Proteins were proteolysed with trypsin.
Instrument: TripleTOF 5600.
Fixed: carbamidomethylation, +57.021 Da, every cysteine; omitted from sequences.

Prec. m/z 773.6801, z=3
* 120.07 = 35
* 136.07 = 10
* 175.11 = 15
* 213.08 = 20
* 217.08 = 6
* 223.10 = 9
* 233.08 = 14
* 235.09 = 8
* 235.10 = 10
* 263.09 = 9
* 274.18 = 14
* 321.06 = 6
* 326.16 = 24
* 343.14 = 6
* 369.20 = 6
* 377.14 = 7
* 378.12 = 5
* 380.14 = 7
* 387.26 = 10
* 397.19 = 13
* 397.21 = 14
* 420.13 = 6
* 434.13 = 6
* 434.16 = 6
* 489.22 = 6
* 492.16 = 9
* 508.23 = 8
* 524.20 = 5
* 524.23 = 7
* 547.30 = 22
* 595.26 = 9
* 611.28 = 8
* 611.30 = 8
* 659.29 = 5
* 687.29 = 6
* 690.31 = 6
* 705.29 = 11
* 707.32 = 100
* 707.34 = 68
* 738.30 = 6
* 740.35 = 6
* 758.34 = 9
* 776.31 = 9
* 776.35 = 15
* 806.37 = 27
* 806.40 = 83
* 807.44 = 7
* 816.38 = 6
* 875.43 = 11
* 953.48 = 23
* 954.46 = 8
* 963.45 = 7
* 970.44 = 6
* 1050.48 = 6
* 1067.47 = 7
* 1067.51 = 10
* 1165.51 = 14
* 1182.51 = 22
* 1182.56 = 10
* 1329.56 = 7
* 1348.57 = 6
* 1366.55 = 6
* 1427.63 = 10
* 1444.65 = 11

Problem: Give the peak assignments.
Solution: y4+ = 547.30 | y5+ +C = 707.34 | y6+ +V = 806.40 | y7+ +F = 953.48 | y8+ +N = 1067.51 | y9+ +D = 1182.56 | y11+ +DF = 1444.65 | y16++ = 970.44 | b3+ +YSE = 380.14 | b6+ +PDL = 705.29 | b7+ +A = 776.35 | b8+ +V = 875.43 | y5-NH3+ = 690.31 | y8-NH3+ = 1050.48 | y9-NH3+ = 1165.51 | y11-NH3+ = 1427.63 | b6-H2O+ = 687.29 | b7-H2O+ = 758.34 | b12-H2O+ = 1348.57 | int. PDLA = 397.21

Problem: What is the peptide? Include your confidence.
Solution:
1. YSEPDLAVDFDNFVCCLVR | 99%